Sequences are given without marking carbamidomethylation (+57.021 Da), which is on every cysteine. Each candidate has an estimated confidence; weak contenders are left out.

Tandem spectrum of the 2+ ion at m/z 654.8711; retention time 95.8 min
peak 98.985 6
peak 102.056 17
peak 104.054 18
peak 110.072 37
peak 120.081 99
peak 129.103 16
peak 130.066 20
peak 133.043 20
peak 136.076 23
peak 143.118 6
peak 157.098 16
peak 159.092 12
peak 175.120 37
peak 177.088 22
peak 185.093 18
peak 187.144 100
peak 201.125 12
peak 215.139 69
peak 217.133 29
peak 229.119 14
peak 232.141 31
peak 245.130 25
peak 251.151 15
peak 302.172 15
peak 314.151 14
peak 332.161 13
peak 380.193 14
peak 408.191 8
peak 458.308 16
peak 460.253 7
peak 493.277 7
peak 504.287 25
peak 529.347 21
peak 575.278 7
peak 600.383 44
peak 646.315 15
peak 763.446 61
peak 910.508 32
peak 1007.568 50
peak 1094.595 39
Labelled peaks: F immonium 120.081; Y immonium 136.076; internal SP-CO 157.098; y1 175.120; internal SP 185.093; a2 187.144; internal LS 201.125; b2 215.139; internal PF-CO 217.133; internal PF 245.130; b3 302.172; internal SPF-H2O 314.151; internal SPF 332.161; internal PFY 408.191; y4 458.308; y9++ 504.287; y5 529.347; y6 600.383; y7 763.446; y8 910.508; y9 1007.568; y10 1094.595
Candidate peptides:
1) TLSPFYAAGLIR (very high)
Molecular formula: C62H97N15O16
Calculated monoisotopic mass: 1307.7238 Da
Bonds covered: 8 of 11
Protein match: Transcriptional regulator, LysR family (Pden_3466, A1B7P3)
Location: 104-115
Residues whose order the peaks leave open: T1-L2, G9-I11

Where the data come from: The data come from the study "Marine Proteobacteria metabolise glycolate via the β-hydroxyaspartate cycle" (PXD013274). Origin (species): Paracoccus denitrificans PD1222. Sample conditions: strain: PD1222; material: cells; time: mid-exponential phase; extract: SDS lysate, tryptic peptides (SP3). Digested with trypsin. Measurements were performed with Q Exactive as the instrument.